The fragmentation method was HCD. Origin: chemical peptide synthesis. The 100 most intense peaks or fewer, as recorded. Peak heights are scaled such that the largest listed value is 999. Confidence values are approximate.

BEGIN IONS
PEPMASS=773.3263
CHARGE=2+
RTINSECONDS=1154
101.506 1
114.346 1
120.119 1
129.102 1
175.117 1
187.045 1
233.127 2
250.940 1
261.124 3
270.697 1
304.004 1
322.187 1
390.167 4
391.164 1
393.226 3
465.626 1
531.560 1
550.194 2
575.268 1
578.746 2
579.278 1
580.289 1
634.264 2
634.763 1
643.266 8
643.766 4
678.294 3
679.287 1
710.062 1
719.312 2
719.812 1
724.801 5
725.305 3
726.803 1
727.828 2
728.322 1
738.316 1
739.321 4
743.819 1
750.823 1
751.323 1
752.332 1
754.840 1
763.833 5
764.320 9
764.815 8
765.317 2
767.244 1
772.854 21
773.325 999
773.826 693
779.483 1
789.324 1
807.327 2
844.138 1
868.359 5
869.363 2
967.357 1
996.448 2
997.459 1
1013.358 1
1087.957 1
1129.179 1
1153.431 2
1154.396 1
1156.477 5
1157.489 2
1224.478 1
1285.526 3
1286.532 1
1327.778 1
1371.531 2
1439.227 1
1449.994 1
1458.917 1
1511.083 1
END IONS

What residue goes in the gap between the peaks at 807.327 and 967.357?
Observed 160.030, residue mass 160.031, matched to cysteine (C) with carbamidomethylation.

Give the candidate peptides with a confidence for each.
PYEC[Carbamidomethyl]KEC[Carbamidomethyl]GEAFR
Estimated confidence: very strong

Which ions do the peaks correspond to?
- 175.12: y1
- 233.13: a2
- 261.12: b2
- 322.19: y2
- 390.17: b3
- 393.23: y3
- 550.19: b4
- 578.75: y9++
- 579.28: y5
- 634.26: y10-H2O++
- 634.76: y10-H2O++ isotope
- 643.27: y10++
- 643.77: y10++ isotope
- 678.29: b5
- 724.80: y11++
- 725.31: y11++ isotope
- 739.32: y6
- 764.32: prec-H2O++
- 773.33: prec++
- 773.83: prec++ isotope
- 789.32: b6-H2O
- 807.33: b6
- 868.36: y7
- 869.36: y7 isotope
- 967.36: b7
- 996.45: y8
- 997.46: y8 isotope
- 1153.43: b9
- 1156.48: y9
- 1157.49: y9 isotope
- 1224.48: b10
- 1285.53: y10
- 1286.53: y10 isotope
- 1371.53: b11

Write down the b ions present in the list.
b2, b3, b4, b5, b6, b7, b9, b10 and b11.